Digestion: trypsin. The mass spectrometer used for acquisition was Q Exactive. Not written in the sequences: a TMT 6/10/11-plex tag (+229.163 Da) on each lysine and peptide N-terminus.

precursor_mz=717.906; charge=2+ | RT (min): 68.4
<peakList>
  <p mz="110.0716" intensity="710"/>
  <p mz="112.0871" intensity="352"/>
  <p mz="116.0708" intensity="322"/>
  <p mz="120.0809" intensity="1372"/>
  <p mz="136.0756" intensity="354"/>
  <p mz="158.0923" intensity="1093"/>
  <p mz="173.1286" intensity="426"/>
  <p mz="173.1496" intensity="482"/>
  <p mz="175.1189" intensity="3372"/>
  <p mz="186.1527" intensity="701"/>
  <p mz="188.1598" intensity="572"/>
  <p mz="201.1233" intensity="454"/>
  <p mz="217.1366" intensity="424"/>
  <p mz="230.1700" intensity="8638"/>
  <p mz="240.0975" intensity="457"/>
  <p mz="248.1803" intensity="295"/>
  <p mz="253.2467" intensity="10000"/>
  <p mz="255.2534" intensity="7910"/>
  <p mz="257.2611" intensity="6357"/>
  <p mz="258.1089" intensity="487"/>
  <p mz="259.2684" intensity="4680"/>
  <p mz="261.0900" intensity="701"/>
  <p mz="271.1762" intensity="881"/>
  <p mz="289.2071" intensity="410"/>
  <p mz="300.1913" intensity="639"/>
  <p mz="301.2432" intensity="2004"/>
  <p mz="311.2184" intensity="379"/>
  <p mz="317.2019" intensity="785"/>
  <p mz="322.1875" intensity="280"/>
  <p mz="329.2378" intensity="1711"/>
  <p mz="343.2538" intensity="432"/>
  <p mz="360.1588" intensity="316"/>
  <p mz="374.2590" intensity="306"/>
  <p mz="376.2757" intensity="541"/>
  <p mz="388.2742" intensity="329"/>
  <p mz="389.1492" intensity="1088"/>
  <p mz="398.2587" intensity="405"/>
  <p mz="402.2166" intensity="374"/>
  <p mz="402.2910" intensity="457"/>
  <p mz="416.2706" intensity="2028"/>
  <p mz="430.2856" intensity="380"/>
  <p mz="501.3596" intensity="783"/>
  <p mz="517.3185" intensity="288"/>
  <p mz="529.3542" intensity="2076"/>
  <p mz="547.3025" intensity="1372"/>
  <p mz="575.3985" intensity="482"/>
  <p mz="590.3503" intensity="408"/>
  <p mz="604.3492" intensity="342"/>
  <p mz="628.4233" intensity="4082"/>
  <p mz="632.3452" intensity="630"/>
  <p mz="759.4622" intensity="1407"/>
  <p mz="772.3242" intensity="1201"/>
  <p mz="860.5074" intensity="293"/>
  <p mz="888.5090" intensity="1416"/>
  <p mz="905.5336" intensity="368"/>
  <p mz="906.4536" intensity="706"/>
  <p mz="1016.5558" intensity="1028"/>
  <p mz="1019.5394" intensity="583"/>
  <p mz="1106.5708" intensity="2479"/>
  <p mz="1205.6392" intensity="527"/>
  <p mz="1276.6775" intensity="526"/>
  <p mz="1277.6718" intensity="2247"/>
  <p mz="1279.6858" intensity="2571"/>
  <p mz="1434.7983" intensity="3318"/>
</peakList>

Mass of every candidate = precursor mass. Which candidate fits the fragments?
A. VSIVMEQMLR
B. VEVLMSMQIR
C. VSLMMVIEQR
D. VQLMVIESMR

The answer is A. Ion types: b and y; matched: 12 for A, 6 for B, 7 for C and 3 for D.

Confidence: 99%
Labelled peaks: 112.09 immonium R-NH3; 158.09 y1-NH3; 175.12 y1; 230.17 tag ion; 271.18 y2-NH3; 300.19 int. SIV; 301.24 a1; 329.24 b1; 360.16 int. VME; 388.27 a2; 389.15 int. MEQ; 398.26 b2-H2O; 402.22 y3-NH3; 416.27 b2; 501.36 a3; 529.35 b3; 547.30 y4; 628.42 b4; 759.46 b5; 860.51 a6; 888.51 b6; 906.45 y7; 1016.56 b7; 1019.54 y8; 1106.57 y9; 1434.80 precursor